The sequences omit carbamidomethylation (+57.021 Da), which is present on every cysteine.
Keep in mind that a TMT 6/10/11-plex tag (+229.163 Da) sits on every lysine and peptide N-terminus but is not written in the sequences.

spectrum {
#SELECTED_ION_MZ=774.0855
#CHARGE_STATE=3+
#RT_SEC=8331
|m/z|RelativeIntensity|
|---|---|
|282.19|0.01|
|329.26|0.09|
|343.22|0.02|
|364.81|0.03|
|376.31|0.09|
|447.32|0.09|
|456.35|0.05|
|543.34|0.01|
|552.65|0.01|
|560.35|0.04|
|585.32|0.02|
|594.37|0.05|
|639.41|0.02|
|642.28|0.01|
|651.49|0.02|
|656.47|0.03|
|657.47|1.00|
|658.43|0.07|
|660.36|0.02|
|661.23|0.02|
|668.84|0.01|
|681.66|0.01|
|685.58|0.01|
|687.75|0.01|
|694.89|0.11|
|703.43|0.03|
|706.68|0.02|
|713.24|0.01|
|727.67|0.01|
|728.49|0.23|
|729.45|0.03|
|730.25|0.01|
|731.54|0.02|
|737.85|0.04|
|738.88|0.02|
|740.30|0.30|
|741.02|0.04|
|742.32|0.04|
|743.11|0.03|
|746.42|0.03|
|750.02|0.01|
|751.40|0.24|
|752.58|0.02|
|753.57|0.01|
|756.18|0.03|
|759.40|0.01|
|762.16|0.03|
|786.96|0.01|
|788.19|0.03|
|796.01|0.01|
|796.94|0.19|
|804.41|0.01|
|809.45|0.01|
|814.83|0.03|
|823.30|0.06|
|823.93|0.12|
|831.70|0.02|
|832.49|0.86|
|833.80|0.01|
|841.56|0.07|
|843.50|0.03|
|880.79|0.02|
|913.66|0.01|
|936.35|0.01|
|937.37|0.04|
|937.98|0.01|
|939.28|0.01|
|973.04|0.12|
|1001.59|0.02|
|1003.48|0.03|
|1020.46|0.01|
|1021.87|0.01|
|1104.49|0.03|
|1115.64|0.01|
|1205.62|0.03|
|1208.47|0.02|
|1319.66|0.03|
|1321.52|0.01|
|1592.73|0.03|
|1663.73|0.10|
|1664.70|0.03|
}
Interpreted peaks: 376.31 [y_1], 447.32 [y_2], 560.35 [y_3], 657.47 [y_4], 329.26 [y_4^2+], 728.49 [y_5], 364.81 [y_5^2+], 841.56 [y_6], 1001.59 [y_7], 1115.64 [y_8], 456.35 [b_2], 843.50 [b_6], 1003.48 [b_7], 1104.49 [b_8], 1205.62 [b_9], 1319.66 [b_10], 660.36 [b_10^2+], 740.30 [b_11^2+], 1592.73 [b_12], 796.94 [b_12^2+], 1663.73 [b_13], 832.49 [b_13^2+], 973.04 [b_16^2+], 594.37 [b_9-18^2+], 658.43 [y_4 iso1], 729.45 [y_5 iso1], 1664.70 [b_13 iso1]
Top candidate: IIS(+27.99)NASCTTNCLAPLAK (prob. 85%)
Calculated monoisotopic mass: 2319.2332 Da
Precursor mass error: +0.6 ppm
Matched intensity: 72%
Bonds covered: 12 of 16
Precursor neutral mass: 2319.235 Da

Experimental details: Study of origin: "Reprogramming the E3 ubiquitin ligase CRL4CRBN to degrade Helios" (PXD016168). Sample origin: Homo sapiens. The sample: run type: fraction series; strain: Jurkat; material: cells; health: T-cell acute lymphoblastic leukemia cell line; time: 4 hours; tmt channels: vehicle (DMSO) x3, ALV1 1 µM, ALV2 1 µM; fraction: 5. Digestion protease: trypsin. Data were collected with CID fragmentation on Orbitrap Fusion Lumos. MS2 resolution: low (0.5 m/z tolerance).